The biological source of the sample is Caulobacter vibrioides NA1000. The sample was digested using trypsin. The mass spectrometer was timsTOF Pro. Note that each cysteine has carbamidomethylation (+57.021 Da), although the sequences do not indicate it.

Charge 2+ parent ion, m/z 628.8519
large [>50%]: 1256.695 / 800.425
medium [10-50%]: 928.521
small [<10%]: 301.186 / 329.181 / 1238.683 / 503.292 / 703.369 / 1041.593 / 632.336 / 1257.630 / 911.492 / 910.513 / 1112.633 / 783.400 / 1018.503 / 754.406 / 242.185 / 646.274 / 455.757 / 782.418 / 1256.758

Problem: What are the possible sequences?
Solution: GSAIKPAEVASAR (very high, 99%)

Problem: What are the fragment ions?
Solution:
503.29: y5
632.34: y6
703.37: y7
800.43: y8
928.52: y9
1041.59: y10
1112.63: y11
329.18: b4
754.41: b8
782.42: y8-H2O
783.40: y8-NH3
910.51: y9-H2O
911.49: y9-NH3
455.76: y9-H2O 2+
301.19: a4
1256.70: prec
242.19: internal IK

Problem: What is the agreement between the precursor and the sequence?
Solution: From the calculated m/z, 628.8515, an error of +0.6 ppm follows.

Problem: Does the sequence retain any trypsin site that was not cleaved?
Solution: None.